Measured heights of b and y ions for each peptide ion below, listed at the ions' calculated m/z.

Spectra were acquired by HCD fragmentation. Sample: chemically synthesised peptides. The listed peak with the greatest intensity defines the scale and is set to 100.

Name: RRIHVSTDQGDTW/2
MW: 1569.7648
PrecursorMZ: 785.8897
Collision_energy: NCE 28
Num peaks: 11
205.097 1 y1
306.145 2 y2
313.210 1 b2
426.294 1 b3
483.267 55 b8++
547.297 3 b9++
575.807 1 b10++
606.252 14 y5
633.321 100 b11++
683.845 5 b12++
965.528 13 b8

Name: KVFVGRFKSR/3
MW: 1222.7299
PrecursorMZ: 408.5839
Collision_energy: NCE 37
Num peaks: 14
175.119 31 y1
228.171 2 b2
262.151 5 y2
347.211 2 y5++
375.722 7 y6++
390.246 5 y3
425.256 17 y7++
498.791 100 y8++
537.314 15 y4
548.325 83 y9++
693.415 3 y5
750.437 2 y6
834.498 4 b7
849.505 1 y7

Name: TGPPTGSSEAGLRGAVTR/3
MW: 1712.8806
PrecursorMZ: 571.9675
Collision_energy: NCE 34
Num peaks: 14
159.076 3 b2
175.119 6 y1
256.129 4 b3
353.182 1 b4
450.772 6 y9++
503.294 2 y5
515.294 1 y10++
558.810 2 y11++
602.326 4 y12++
630.836 20 y13++
681.360 29 y14++
729.887 100 y15++
778.413 6 y16++
806.924 1 y17++

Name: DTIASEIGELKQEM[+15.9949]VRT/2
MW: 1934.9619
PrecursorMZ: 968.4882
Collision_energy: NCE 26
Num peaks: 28
217.082 13 b2
276.167 20 y2
330.166 40 b3
375.235 13 y3
401.203 60 b4
488.235 13 b5
522.270 20 y4
603.811 7 y10++
617.278 40 b6
651.313 33 y5
660.353 27 y11++
724.874 13 y12++
730.362 20 b7
768.390 47 y13++
779.372 60 y6
787.383 13 b8
803.909 60 y14++
860.451 40 y15++
907.467 53 y7
908.959 47 b16++
910.975 60 y16++
916.426 27 b9
1020.551 47 y8
1029.510 13 b10
1149.593 20 y9
1206.615 100 y10
1285.663 13 b12
1319.699 27 y11

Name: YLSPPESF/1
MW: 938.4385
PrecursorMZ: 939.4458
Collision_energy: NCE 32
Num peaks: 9
166.086 2 y1
253.118 1 y2
277.155 2 b2
364.187 2 b3
382.161 1 y3
479.214 18 y4
576.266 100 y5
663.298 7 y6
687.335 2 b6

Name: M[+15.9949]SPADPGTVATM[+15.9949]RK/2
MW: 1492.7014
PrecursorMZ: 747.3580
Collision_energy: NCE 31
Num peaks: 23
147.113 1 y1
235.075 24 b2
303.214 1 y2
332.127 3 b3
403.165 6 b4
450.249 1 y3
488.766 31 y9++
518.192 35 b5
546.279 7 y10++
551.297 3 y4
622.334 9 y5
630.324 63 y12++
672.266 1 b7
673.840 7 y13++
721.403 5 y6
773.313 2 b8
822.450 3 y7
872.382 2 b9
879.472 5 y8
976.524 100 y9
1091.551 9 y10
1162.589 4 y11
1259.641 15 y12

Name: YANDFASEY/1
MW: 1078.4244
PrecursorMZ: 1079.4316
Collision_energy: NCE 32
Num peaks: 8
182.081 8 y1
235.108 100 b2
349.151 49 b3
398.156 5 y3
464.178 89 b4
611.246 11 b5
616.261 2 y5
682.283 4 b6

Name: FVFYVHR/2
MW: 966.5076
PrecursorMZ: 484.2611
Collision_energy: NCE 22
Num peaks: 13
175.119 4 y1
247.144 39 b2
312.178 6 y2
361.193 43 y5++
394.213 7 b3
410.727 11 y6++
411.246 12 y3
557.276 3 b4
574.310 24 y4
656.344 1 b5
721.378 100 y5
793.403 3 b6
820.446 4 y6

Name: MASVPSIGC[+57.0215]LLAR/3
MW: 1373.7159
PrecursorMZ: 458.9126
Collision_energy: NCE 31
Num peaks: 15
175.119 19 y1
203.085 2 b2
246.156 18 y2
316.681 3 y5++
359.240 44 y3
389.185 18 b4
472.324 46 y4
486.238 2 b5
493.776 5 y9++
573.270 7 b6
632.355 31 y5
689.376 100 y6
802.460 11 y7
889.492 7 y8
986.545 3 y9

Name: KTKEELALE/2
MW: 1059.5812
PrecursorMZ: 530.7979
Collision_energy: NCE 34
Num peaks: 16
148.060 100 y1
230.150 8 b2
261.145 81 y2
308.669 1 b5++
332.182 3 y3
358.245 6 b3
365.211 9 b6++
400.729 26 b7++
457.271 15 b8++
487.287 4 b4
616.330 10 b5
729.414 18 b6
800.451 75 b7
831.446 2 y7
913.535 15 b8
932.494 4 y8